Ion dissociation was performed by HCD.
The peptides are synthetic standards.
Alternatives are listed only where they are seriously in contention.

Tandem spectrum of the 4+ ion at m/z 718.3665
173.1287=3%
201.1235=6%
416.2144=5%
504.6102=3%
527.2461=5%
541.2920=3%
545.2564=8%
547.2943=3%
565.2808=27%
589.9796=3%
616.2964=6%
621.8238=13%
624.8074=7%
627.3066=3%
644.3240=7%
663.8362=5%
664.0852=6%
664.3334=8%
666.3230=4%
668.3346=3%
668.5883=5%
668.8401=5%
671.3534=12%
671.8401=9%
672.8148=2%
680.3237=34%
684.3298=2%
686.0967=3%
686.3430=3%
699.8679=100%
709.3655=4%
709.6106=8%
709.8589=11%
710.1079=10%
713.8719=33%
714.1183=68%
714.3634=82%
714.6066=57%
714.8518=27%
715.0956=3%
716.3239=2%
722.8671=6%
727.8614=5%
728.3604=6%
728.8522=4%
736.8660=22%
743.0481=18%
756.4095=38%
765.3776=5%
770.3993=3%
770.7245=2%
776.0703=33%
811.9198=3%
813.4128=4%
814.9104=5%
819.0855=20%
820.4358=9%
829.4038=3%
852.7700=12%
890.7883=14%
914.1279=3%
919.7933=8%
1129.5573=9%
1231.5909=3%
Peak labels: y4 (547.2943), y9 (1129.5573), y9^2+ (565.2808), y10^2+ (621.8238), y11^2+ (671.3534), y12^2+ (699.8679), y13^2+ (756.4095), y13^3+ (504.6102), y14^2+ (820.4358), y15^3+ (589.9796), y19^3+ (743.0481), y20^3+ (776.0703), y21^3+ (819.0855), y22^3+ (852.7700), y23^3+ (890.7883), y23^4+ (668.3346), y24^3+ (919.7933), b2 (201.1235), b4 (416.2144), b5 (545.2564), b6 (644.3240), b11 (1231.5909), b11^2+ (616.2964), b12^2+ (680.3237), b13^2+ (736.8660), b14^2+ (765.3776), b15^2+ (814.9104), y14-NH3^2+ (811.9198), b5-H2O (527.2461), b13-H2O^2+ (727.8614), a2 (173.1287), y23^4+ isotope (668.5883), y23^4+ 2nd isotope (668.8401), b13-H2O^2+ isotope (728.3604)
Candidate: LSNTEVSKEDQQLGVIPSFNHFQPR, 0.99
Modifications: none; Chemical formula: C126H196N36O41; Theoretical neutral mass: 2869.4359 Da; Precursor mass error: +0.4 ppm; Intensity explained: 54%; Bonds covered: 14 of 24; Observed mass: 2869.437 Da; Order not fixed by the main ion series: S7-D10, P17-H21, F22-R25